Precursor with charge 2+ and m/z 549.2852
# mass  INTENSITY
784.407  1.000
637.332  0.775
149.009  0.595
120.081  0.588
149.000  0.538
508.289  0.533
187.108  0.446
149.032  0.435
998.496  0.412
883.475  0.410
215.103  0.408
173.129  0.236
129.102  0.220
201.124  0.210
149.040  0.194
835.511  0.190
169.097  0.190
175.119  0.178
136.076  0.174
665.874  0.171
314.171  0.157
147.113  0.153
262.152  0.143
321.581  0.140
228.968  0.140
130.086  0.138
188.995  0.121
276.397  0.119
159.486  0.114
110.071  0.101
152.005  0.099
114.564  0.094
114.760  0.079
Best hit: VDVFEFVSR
Certainty: 99%
Modifications: none; Elemental formula: C51H76N12O15; Precursor error: +0.5 ppm; Matched intensity: 53%; Organism: Homo sapiens; Order not shown by the fragments: F6-V7
Ion assignments: imm. F at 120.081, y1 at 175.119, a2 at 187.108, b2 at 215.103, y2 at 262.152, b3 at 314.171, y4 at 508.289, y5 at 637.332, y6 at 784.407, y7 at 883.475, y8 at 998.496

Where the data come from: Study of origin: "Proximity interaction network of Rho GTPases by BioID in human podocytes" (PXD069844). Sample organism: Homo sapiens. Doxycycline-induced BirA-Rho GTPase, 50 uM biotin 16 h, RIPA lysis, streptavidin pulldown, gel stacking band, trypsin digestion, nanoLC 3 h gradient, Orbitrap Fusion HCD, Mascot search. Conditions of this sample: material: immortalized podocytes, streptavidin pulldown; treatment: BioID bait Rac1; genotype: nucleotide-free mutant. Enzyme used for proteolysis: trypsin. Run on Orbitrap Fusion.